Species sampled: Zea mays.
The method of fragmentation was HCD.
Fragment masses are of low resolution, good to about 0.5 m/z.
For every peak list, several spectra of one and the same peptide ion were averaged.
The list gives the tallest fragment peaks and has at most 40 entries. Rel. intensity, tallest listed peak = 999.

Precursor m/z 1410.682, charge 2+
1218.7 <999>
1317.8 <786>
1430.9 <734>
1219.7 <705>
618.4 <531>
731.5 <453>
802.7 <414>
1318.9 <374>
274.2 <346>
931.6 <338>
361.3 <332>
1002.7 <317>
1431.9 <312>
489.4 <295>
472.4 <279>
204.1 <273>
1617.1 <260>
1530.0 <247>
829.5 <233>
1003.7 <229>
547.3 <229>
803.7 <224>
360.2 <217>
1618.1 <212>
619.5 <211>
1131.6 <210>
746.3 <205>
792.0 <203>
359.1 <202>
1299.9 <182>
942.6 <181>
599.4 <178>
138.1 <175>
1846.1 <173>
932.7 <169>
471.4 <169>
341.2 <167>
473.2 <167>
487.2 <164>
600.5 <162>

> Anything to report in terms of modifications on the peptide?
Affirmative: carbamidomethylation on C5.

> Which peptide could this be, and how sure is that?
- ASDIC(cam)AQTENNSVIVSEAEALEQTLK, high

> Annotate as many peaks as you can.
274.2 b(3); 361.3 y(3); 471.4 y(4)-H2O; 472.4 y(4)-NH3; 489.4 y(4); 547.3 b(5); 618.4 y(5); 619.5 y(5) 13C; 731.5 y(6); 746.3 b(7); 802.7 y(7); 803.7 y(7) 13C; 829.5 b(8)-H2O; 931.6 y(8); 932.7 y(8) 13C; 1002.7 y(9); 1003.7 y(9) 13C; 1131.6 y(10); 1218.7 y(11); 1219.7 y(11) 13C; 1317.8 y(12); 1318.9 y(12) 13C; 1430.9 y(13); 1431.9 y(13) 13C; 1530.0 y(14); 1617.1 y(15); 1618.1 y(15) 13C